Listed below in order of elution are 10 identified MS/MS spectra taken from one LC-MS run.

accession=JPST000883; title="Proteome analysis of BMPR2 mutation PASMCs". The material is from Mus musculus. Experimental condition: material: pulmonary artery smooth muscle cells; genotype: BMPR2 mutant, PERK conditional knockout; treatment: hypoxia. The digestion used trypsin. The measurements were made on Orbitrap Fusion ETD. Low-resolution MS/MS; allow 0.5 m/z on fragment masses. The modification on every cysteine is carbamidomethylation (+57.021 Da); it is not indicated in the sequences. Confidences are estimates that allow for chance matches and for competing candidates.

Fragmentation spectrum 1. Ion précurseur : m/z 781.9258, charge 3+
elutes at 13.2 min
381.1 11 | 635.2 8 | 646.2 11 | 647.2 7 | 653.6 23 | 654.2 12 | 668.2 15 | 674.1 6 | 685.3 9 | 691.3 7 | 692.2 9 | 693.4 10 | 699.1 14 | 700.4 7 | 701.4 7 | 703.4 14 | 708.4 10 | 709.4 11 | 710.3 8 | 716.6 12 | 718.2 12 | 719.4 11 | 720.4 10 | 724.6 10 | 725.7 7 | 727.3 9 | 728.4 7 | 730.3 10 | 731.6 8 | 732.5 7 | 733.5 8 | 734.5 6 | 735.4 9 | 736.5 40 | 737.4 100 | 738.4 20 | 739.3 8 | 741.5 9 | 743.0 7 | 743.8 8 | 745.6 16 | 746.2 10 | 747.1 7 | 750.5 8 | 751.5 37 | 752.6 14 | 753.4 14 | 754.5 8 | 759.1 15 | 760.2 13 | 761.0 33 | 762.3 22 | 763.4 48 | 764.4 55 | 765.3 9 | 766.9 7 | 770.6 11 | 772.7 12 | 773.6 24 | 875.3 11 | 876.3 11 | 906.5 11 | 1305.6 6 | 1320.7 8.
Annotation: [(646.2, "y5-H2O"), (674.1, "b6-H2O"), (692.2, "b6"), (709.4, "y12-H2O++"), (718.2, "y12++"), (735.4, "b13++"), (761.0, "y6"), (875.3, "y7"), (1320.7, "y11")]
Candidate: CDGEDDCGDNSDENPEECAR - 90%

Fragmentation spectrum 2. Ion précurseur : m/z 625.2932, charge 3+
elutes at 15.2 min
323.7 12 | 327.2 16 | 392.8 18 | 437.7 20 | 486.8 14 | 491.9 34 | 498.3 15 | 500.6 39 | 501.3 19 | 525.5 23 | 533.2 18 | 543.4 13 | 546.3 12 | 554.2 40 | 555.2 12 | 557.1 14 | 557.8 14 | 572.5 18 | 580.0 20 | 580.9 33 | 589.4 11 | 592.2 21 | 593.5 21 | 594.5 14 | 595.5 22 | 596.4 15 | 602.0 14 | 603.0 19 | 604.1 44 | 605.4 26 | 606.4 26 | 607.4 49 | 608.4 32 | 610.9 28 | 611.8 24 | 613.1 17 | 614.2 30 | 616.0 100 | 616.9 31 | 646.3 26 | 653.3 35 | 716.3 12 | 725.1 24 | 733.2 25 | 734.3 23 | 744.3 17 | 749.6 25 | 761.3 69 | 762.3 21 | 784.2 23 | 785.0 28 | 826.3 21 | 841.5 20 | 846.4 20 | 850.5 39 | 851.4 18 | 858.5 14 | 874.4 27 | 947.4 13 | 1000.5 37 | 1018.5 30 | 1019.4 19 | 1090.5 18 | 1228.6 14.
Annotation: [(323.7, "y5++"), (327.2, "b5++"), (392.8, "b6++"), (437.7, "y7++"), (491.9, "b8-H2O++"), (500.6, "b8++"), (554.2, "b4"), (555.2, "b4 M+1"), (646.3, "y5"), (653.3, "b5"), (744.3, "y6-NH3"), (761.3, "y6"), (762.3, "y6 M+1"), (841.5, "b14-H2O++"), (850.5, "b14++"), (874.4, "y7"), (1000.5, "b8"), (1090.5, "y9"), (1228.6, "b10")]
Candidate: MREHVMSEIDNNKDR - 99%

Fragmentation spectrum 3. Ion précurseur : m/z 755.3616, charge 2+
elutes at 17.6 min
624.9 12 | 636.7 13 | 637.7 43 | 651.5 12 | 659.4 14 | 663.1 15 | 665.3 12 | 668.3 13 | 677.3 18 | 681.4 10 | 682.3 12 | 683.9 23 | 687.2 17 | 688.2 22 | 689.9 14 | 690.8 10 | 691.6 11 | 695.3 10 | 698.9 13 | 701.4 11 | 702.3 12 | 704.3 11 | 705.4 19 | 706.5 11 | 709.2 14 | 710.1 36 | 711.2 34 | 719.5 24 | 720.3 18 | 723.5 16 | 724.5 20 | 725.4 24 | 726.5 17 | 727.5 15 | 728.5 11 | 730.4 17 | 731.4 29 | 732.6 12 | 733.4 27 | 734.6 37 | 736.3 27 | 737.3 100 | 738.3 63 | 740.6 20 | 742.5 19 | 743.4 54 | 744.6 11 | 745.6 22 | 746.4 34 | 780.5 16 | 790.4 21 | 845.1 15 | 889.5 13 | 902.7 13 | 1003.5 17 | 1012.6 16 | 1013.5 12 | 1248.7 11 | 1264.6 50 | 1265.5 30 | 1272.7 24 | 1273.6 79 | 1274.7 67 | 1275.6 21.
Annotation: [(677.3, "y5"), (702.3, "b8-H2O"), (746.4, "p-H2O++"), (790.4, "y6"), (889.5, "y7"), (1248.7, "y12"), (1264.6, "b12"), (1265.5, "b12 M+1")]
Candidate: TCSGGSAVLCRDVK - 90%

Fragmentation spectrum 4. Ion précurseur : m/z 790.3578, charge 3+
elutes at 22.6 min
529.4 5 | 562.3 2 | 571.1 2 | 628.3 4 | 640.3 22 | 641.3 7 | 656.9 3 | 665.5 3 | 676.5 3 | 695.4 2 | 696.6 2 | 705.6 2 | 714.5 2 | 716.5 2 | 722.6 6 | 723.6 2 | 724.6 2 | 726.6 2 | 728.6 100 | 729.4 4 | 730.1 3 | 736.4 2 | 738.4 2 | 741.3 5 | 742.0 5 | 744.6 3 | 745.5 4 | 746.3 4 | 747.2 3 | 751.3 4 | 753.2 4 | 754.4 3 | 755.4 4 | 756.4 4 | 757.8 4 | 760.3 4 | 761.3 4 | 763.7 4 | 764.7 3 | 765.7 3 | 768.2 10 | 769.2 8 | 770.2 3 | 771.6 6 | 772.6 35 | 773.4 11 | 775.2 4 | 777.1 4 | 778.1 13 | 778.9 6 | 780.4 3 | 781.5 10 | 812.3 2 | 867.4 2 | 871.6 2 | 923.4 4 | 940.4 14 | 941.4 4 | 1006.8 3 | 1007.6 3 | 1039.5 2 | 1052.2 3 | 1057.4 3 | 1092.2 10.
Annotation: [(676.5, "y6"), (812.3, "b9"), (940.4, "b21++")]
Candidate: SAGDASHEGGGAEDAAGPRDAEITK - 90%

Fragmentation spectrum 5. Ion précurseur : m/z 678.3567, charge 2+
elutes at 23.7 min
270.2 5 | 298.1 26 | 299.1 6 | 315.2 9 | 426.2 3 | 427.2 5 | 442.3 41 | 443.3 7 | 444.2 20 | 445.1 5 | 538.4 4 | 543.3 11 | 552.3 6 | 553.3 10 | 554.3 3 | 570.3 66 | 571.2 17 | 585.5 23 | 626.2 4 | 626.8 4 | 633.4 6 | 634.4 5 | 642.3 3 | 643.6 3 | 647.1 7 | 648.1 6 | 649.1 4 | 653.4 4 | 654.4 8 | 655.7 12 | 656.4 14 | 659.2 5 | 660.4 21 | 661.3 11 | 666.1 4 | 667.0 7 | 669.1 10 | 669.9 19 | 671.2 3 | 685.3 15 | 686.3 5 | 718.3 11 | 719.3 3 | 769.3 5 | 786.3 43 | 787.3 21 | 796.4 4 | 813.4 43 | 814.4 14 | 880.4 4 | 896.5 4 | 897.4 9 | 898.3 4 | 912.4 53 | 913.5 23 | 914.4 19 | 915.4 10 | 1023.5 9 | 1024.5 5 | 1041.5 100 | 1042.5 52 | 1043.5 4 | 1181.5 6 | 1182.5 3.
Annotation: [(270.2, "y2-H2O"), (298.1, "b2-NH3"), (315.2, "b2"), (426.2, "b3-H2O"), (427.2, "b3-NH3"), (442.3, "y4"), (443.3, "y4 M+1"), (444.2, "b3"), (445.1, "b3 M+1"), (543.3, "b4"), (552.3, "y5-H2O"), (553.3, "y5-NH3"), (554.3, "y5-NH3 M+1"), (570.3, "y5"), (571.2, "y5 M+1"), (585.5, "y10++"), (653.4, "b5-H2O"), (654.4, "b5-NH3"), (669.1, "p-H2O++"), (671.2, "b5"), (685.3, "y6"), (686.3, "y6 M+1"), (769.3, "b6-NH3"), (786.3, "b6"), (787.3, "b6 M+1"), (796.4, "y7-NH3"), (813.4, "y7"), (814.4, "y7 M+1"), (896.5, "b7-H2O"), (897.4, "b7-NH3"), (898.3, "b7-NH3 M+1"), (912.4, "y8"), (913.5, "y8 M+1"), (914.4, "b7"), (915.4, "b7 M+1"), (1023.5, "y9-H2O"), (1041.5, "y9"), (1042.5, "y9 M+1"), (1181.5, "b10"), (1182.5, "b10 M+1")]
Candidate: WKEVQDQPGLR - 99%

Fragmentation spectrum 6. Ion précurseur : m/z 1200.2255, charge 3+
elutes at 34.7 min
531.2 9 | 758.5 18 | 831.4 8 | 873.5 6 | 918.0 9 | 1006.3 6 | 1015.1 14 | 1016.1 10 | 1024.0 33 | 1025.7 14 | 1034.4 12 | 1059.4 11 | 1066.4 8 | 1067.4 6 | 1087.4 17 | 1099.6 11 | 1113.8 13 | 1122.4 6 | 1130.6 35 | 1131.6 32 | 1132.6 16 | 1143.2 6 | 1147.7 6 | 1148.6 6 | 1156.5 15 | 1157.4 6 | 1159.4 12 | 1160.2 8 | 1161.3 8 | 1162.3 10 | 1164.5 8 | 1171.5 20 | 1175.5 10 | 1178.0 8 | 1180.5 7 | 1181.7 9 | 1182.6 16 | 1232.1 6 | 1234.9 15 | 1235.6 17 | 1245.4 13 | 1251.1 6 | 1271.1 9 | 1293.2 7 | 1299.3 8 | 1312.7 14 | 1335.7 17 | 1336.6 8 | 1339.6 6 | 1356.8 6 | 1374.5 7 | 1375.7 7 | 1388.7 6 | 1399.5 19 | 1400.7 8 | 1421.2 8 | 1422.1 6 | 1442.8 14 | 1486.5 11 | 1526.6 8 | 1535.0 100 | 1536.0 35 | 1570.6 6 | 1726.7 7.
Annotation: [(531.2, "b5"), (758.5, "y8"), (873.5, "y9"), (1015.1, "y19++"), (1059.4, "y11"), (1099.6, "y32+++ or b32+++"), (1130.6, "y12"), (1164.5, "a12"), (1171.5, "y34+++"), (1175.5, "b12-NH3"), (1234.9, "b23++"), (1245.4, "y13"), (1299.3, "b25++"), (1374.5, "y14"), (1375.7, "y14 M+1"), (1399.5, "y27++"), (1421.2, "b27++"), (1442.8, "y28++"), (1486.5, "y29++"), (1535.0, "y30++"), (1570.6, "b16"), (1726.7, "b17")]
Candidate: SESNLPSSSSSESGPHRPCLKEDAGEDTALLGAGR - 90%

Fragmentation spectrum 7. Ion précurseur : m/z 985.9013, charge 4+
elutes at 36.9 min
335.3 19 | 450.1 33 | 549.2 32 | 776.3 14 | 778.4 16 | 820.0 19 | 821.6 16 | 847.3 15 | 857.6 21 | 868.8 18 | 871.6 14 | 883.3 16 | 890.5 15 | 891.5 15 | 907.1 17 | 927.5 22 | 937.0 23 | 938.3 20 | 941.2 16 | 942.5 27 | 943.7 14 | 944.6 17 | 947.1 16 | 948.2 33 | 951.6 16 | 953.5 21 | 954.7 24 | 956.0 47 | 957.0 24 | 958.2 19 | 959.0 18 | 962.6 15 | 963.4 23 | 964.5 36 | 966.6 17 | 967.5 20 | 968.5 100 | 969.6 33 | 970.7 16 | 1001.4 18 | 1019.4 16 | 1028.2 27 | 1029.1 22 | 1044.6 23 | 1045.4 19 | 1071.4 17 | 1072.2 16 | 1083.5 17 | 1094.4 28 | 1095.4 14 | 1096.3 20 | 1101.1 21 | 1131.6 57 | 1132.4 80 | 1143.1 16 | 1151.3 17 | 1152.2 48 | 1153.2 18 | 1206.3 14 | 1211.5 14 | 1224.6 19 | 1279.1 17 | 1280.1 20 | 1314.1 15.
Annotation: [(335.3, "y2"), (450.1, "y3"), (549.2, "y4"), (776.3, "y6"), (778.4, "b14++"), (890.5, "y7"), (1028.2, "b19++"), (1071.4, "b20++"), (1101.1, "y19++"), (1224.6, "y10"), (1279.1, "b24++")]
Candidate: EYVCPGPHSEAPACNANSLSCPSACSCSNNIVDCR - 90%

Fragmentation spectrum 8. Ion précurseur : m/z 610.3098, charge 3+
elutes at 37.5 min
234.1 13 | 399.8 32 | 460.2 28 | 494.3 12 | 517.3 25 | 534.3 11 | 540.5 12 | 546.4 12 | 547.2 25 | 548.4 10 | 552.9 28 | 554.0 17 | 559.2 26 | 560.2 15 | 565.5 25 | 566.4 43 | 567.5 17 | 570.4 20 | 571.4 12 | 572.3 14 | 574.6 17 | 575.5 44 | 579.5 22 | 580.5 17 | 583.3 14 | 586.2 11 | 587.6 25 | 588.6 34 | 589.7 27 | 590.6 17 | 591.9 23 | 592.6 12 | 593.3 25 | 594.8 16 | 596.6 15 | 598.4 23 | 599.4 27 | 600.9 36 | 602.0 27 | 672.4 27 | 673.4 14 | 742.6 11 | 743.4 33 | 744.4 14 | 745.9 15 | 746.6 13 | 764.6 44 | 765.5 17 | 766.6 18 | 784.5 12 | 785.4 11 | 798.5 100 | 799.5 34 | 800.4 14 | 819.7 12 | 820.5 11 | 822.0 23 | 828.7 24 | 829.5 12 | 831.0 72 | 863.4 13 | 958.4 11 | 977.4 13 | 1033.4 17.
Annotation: [(234.1, "y2"), (460.2, "y4"), (534.3, "b4-H2O"), (559.2, "y5"), (566.4, "y10-H2O++"), (575.5, "y10++"), (579.5, "b9++"), (672.4, "y6"), (673.4, "y6 M+1"), (743.4, "y7"), (744.4, "y7 M+1"), (764.6, "y13++"), (798.5, "b13++"), (828.7, "y14++"), (958.4, "b7")]
Candidate: [Acetyl]-MQSYKYDKAIVPESK - 99%

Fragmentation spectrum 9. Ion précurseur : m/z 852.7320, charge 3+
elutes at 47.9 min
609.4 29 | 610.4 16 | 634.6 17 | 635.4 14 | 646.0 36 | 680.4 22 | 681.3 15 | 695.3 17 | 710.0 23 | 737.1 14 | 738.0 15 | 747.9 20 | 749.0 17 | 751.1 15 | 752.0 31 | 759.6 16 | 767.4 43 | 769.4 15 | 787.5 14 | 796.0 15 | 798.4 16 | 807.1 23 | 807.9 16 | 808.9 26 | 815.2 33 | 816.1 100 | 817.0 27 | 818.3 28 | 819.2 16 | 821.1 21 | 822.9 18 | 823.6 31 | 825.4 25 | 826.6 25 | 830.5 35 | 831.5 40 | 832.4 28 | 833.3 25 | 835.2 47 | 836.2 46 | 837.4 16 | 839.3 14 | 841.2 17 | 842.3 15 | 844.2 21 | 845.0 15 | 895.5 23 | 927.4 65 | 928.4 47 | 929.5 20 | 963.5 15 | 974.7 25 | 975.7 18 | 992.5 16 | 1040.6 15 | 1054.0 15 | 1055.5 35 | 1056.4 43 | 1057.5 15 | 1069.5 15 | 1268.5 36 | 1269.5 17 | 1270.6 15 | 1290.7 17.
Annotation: [(609.4, "y5"), (680.4, "y6"), (767.4, "y7"), (815.2, "y20+++ or b13++"), (895.5, "b14++"), (927.4, "y8"), (928.4, "y8 M+1"), (974.7, "b16++"), (1055.5, "y9")]
Candidate: IGEFKHENLCCLQCSAGTYLR - 90%

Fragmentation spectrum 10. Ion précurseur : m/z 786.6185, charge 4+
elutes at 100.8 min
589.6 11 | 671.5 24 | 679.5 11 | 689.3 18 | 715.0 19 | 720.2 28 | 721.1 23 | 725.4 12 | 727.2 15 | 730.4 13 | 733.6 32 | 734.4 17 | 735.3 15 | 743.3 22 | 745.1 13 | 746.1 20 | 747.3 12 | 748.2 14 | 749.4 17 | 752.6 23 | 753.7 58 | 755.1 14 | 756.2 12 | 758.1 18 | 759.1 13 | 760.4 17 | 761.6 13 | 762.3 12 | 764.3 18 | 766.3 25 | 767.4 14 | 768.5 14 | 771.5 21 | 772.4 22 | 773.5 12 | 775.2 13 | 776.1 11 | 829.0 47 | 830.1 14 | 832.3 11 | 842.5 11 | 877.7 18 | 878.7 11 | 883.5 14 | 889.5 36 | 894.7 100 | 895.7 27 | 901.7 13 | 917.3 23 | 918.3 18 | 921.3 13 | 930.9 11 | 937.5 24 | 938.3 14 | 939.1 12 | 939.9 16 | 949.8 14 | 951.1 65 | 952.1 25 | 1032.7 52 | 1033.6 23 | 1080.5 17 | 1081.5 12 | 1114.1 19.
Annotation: [(689.3, "b6"), (771.5, "y13++"), (829.0, "y14++"), (832.3, "y7"), (889.5, "y22+++ or a8"), (894.7, "y15++"), (951.1, "y16++"), (1032.7, "y17++"), (1080.5, "b9"), (1081.5, "b9 M+1"), (1114.1, "y18++")]
Candidate: AEDYPIDLYYLMDLSYSMKDDLENVK - 90%